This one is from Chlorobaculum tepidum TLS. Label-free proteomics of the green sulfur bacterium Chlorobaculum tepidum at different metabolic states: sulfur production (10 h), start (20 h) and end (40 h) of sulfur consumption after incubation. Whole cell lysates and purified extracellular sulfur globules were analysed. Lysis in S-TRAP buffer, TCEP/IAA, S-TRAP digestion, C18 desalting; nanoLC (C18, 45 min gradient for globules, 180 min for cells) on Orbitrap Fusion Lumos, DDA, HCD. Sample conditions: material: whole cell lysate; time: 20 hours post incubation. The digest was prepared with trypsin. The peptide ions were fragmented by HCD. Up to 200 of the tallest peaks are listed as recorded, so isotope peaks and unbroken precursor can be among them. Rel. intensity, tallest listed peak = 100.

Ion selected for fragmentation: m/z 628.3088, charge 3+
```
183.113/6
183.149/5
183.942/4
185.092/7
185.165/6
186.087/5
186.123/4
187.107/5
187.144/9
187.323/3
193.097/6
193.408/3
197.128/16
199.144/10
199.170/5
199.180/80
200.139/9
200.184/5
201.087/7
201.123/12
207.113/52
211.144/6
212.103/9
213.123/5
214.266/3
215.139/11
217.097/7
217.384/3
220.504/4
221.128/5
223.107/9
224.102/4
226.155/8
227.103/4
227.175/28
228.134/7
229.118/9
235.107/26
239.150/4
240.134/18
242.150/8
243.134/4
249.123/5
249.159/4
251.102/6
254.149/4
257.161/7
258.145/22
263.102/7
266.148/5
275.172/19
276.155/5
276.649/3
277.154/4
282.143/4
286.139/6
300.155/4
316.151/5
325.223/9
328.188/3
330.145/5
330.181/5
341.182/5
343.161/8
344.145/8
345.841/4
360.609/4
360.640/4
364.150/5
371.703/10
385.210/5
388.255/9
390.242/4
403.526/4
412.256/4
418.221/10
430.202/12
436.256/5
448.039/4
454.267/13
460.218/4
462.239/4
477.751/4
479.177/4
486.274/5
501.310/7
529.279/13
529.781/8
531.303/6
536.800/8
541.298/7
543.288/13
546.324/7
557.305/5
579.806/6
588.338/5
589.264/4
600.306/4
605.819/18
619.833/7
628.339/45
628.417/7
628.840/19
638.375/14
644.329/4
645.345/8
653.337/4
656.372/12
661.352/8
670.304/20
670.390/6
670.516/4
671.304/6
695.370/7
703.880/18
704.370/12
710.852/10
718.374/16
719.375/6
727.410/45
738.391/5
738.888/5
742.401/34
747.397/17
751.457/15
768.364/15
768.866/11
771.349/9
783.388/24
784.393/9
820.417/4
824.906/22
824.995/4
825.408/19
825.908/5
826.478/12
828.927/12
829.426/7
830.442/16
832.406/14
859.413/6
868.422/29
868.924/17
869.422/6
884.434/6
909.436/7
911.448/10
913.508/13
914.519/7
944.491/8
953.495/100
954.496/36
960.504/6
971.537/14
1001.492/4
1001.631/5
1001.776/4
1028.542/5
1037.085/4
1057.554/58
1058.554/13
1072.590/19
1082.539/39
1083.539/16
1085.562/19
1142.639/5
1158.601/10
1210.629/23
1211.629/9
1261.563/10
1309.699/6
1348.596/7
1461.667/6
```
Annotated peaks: 275.172: y2, 388.255: y3, 588.338: y5, 832.406: y7, 960.504: y8, 1057.554: y9, 529.279: y9(2+), 1158.601: y10, 579.806: y10(2+), 653.337: y11(2+), 710.852: y12(2+), 768.364: y13(2+), 824.906: y14(2+), 868.422: y15(2+), 235.107: b2, 257.161: y2-H2O, 258.145: y2-NH3, 644.329: y11-H2O(2+), 859.413: y15-H2O(2+), 217.097: b2-H2O, 330.181: b3-H2O, 1348.596: b12-H2O, 207.113: a2, 316.151: int. SLD, 341.182: int. PKD, 344.145: int. LDD, 364.150: int. DFT, 479.177: int. DDFT, 670.304: int. PKDEAE, 529.781: y9(2+) iso1, 671.304: int. PKDEAE iso1, 768.866: y13(2+) iso1, 825.408: y14(2+) iso1, 825.908: y14(2+) iso2, 868.924: y15(2+) iso1, 869.422: y15(2+) iso2, 1058.554: y9 iso1
Possible identities: {"FSLDDFTPKDEAEIQK": 0.99}
Monoisotopic mass: 1881.8996 Da
Precursor error: +2.6 ppm
Share of listed intensity explained: 26%
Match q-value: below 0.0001
Protein: Biopolymer transporter ExbD (CT1584, Q8KC42)
Residues: 156-171
Neutral mass: 1881.905 Da
Order not shown by the fragments: D10-E11, A12-E13, Q15-K16
Likely also present: LIYSPVKEPNPNLGWR, 3+, precursor 628.34. Ions: 227.175: b2, 390.242: b3, 418.221: y3, 531.303: y4, 645.345: y5, 742.401: y6, 953.495: y8, 1082.539: y9, 1210.629: y10, 1309.699: y11